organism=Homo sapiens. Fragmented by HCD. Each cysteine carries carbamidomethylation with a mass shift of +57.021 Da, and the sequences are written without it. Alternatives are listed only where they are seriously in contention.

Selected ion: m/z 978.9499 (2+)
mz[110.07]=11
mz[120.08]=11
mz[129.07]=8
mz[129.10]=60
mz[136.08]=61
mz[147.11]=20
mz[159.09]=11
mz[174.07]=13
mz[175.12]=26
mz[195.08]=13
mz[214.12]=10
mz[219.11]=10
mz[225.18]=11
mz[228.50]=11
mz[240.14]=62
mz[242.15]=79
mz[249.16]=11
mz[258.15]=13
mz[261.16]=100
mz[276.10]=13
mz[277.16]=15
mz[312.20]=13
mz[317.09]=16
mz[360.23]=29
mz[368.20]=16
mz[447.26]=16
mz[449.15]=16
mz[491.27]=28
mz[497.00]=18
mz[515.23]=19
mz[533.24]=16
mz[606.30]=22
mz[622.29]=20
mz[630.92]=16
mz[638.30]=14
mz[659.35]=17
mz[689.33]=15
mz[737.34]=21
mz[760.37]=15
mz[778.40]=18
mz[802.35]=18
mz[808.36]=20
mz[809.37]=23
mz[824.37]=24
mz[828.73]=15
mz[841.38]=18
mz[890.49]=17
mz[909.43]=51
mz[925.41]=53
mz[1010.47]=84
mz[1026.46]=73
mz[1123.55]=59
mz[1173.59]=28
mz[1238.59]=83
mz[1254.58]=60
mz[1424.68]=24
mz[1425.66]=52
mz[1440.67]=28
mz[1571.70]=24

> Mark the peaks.
147.11 (y1); 261.16 (y2); 360.23 (y3); 491.27 (y4); 606.30 (y5); 737.34 (y6); 808.36 (y7); 909.43 (y8); 1010.47 (y9); 1123.55 (y10); 1238.59 (y11); 1424.68 (y12); 1571.70 (y13); 258.15 (b3); 533.24 (b5); 129.10 (y1-18); 841.38 (y14-18^2); 240.14 (b3-18); 368.20 (b4-18); 515.23 (b5-18); 242.15 (internal IQ); 276.10 (internal QM(ox)); 449.15 (internal M(ox)WD); 159.09 (immonium W)

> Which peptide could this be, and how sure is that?
GSIQM(ox)WDLTTAMDMVNK
Confidence: confident

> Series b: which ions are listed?
b3 and b5.

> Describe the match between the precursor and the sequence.
From the calculated m/z, 978.9468, an error of +3.1 ppm follows.

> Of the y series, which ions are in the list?
y1, y2, y3, y4, y5, y6, y7, y8, y9, y10, y11, y12 and y13.